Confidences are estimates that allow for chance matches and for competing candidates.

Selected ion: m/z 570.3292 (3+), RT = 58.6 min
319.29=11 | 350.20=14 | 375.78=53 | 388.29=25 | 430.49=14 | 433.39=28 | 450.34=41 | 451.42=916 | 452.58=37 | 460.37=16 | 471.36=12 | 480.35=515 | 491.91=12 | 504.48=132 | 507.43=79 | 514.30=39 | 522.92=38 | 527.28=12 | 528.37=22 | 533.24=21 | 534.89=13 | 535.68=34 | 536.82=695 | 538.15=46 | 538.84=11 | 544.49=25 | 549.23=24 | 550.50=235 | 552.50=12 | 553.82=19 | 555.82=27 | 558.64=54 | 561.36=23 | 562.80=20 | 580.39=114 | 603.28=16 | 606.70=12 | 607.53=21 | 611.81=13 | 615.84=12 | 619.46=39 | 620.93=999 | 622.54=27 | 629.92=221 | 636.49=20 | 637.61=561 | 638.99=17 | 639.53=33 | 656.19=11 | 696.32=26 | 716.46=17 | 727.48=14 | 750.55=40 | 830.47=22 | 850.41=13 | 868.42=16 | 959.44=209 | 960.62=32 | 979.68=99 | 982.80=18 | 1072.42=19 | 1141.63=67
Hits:
#1 (tmtpro)-QAPDNEISVK(tmtpro) (firm, 99%)
Molecular formula: C62[13C]14H127N15[15N]4O24
Theoretical neutral mass: 1707.9652 Da
Mass error: +0.3 ppm
Cleavages seen: 6 of 9
Protein: Cell growth-regulating nucleolar protein (Lyar, Q08288)
Location: 330-339
Species: Mus musculus
Measured neutral mass: 1707.966 Da
Residues the ladder does not order: Q1-A2, P3-N5
Fragment annotation:
- y(1), 451.42
- y(1) iso1, 452.58
- b(6)^2, 480.35
- b(2), 504.48
- b(7)^2, 536.82
- y(2), 550.50
- b(8)^2, 580.39
- y(3)-H2O, 619.46
- b(9)-H2O^2, 620.93
- b(9)^2 or y(9)-H2O^2, 629.92
- y(3), 637.61
- y(4), 750.55
- b(5), 830.47
- b(6), 959.44
- b(6) iso1, 960.62
- b(8)-H2O, 1141.63

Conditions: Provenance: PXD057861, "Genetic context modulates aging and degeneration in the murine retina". The sample material stems from Mus musculus. Proteomics part of a multi-omics study of retinal aging across nine genetically diverse mouse strains (C57BL/6J, 129S1/SvImJ, NZO/HlLtJ, WSB/EiJ, CAST/EiJ, PWK/PhJ, NOD/ShiLtJ, A/J, BALB/cJ) at 4, 12 and 18+ months in both sexes. Retinal samples were randomized into TMTpro 16-plex multiplexes with a pooled carrier channel, so each run mixes strains and ages. Experimental condition: material: retina; mixed conditions: nine mouse strains at 4, 12 and 18 months, both sexes, plus pooled carrier channel. Protein cleavage by trypsin. For these measurements the instrument was Orbitrap Eclipse and fragmentation was done by CID. Fragment masses are of low resolution, good to about 0.5 m/z.